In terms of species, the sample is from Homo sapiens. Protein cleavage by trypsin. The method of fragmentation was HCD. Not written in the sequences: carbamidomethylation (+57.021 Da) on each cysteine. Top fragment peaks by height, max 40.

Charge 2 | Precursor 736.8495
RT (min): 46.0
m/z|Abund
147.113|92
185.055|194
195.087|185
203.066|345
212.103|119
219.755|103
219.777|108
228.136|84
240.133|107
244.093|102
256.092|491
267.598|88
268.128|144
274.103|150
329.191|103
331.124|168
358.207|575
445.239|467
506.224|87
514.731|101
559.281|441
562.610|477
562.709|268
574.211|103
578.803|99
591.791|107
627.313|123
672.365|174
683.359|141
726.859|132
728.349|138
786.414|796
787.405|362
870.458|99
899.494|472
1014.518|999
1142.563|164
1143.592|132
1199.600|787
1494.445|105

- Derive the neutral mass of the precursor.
  1471.684 Da. Working: subtract the proton mass 1.00728 from the m/z, then multiply by 2.

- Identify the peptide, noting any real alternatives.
  DSAGQDINLNSPNK [high, 99%]

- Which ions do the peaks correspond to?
  m/z 147.113: y1
m/z 185.055: b2-18
m/z 203.066: b2
m/z 212.103: int PN
m/z 228.136: int IN
m/z 244.093: int QD
m/z 256.092: b3-18
m/z 274.103: b3
m/z 331.124: b4
m/z 358.207: y3
m/z 445.239: y4
m/z 559.281: y5
m/z 574.211: b6
m/z 591.791: y11-17^2+
m/z 627.313: y12-17^2+
m/z 672.365: y6
m/z 786.414: y7
m/z 899.494: y8
m/z 1014.518: y9
m/z 1199.600: y11

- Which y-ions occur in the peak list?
  y1, y3, y4, y5, y6, y7, y8, y9 and y11.

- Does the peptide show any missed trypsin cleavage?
  The peptide contains none.

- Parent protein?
  Tumor protein D54 (TPD52L2, O43399), residues 2 to 15.